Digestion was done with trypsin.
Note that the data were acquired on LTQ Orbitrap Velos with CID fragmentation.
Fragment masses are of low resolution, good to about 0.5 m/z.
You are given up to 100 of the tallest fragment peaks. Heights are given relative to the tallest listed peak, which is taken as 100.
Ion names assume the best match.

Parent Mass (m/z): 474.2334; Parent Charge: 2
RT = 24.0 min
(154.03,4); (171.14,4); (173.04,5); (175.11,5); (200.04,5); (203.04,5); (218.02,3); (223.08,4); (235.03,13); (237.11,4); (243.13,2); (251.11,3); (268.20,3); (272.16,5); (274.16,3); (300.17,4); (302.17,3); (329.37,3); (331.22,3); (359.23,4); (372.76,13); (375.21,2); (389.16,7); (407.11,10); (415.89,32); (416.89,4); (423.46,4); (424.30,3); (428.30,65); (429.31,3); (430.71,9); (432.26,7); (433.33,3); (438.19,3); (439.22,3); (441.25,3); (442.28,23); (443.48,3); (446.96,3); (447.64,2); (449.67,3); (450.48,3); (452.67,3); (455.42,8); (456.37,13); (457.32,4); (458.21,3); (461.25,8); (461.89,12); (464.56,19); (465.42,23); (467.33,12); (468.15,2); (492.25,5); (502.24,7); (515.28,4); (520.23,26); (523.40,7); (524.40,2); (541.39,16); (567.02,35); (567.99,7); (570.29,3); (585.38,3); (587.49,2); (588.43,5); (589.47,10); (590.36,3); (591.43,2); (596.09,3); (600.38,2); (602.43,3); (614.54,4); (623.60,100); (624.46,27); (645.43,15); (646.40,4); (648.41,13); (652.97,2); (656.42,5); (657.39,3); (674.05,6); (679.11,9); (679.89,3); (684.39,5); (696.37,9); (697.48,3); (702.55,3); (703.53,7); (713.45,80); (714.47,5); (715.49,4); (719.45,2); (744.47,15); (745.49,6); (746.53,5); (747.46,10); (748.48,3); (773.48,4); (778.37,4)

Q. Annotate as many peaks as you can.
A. 175.11 [y1]; 235.03 [b2]; 331.22 [y3]; 389.16 [b4-H2O]; 407.11 [b4]; 428.30 [y4]; 429.31 [y4 13C]; 430.71 [y8(2+)]; 465.42 [precursor-H2O(2+)]; 502.24 [b5-H2O]; 520.23 [b5]; 541.39 [y5]; 696.37 [y7-NH3]; 697.48 [y7-NH3 13C]; 713.45 [y7]; 714.47 [y7 13C]

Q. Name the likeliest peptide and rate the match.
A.
  SM(+15.99)GDIPGVR, probability 0.99

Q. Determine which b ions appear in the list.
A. b2, b4 and b5.

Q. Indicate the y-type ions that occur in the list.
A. y1, y3, y4, y5, y7 and y8.

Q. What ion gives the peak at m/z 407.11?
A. m/z 407.11 is b4: the first 4 residues (SMGD), charge 1+.

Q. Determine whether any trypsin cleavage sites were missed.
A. It has none.